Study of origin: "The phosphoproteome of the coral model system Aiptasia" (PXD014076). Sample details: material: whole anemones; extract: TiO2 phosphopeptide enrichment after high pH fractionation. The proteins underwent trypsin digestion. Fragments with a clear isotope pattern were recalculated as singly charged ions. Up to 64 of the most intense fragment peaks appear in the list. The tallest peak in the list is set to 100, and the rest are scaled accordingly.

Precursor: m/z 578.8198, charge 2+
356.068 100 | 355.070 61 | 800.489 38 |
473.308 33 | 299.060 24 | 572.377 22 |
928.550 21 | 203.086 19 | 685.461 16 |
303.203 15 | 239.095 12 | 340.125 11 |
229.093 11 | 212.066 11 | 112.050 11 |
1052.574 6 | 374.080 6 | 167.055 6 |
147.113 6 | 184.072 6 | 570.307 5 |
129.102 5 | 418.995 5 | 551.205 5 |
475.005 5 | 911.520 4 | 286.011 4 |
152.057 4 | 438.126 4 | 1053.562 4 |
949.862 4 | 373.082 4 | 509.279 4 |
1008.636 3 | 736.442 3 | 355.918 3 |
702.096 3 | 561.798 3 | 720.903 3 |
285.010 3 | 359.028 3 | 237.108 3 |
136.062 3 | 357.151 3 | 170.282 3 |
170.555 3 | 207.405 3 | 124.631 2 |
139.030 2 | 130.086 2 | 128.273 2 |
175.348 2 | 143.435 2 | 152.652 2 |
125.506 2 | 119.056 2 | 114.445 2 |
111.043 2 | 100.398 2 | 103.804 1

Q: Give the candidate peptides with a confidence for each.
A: NNQDLVGIGVK
Chance of being right: 0.99
Could also be: none in contention

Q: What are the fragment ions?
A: y1-H2O at 129.102 | y1-NH3 at 130.086 | y1 at 147.113 | b2-NH3 at 212.066 | b2 at 229.093 | y3 at 303.203 | b3-NH3 at 340.125 | b3 at 357.151 | y5 at 473.308 | parent-NH3^2 at 570.307 | y6 at 572.377 | y7 at 685.461 | y8 at 800.489 | y9-NH3 at 911.520 | y9 at 928.550

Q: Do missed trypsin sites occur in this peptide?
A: None.

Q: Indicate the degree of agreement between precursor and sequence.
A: Calculated m/z 578.8197 implies an error of +0.2 ppm.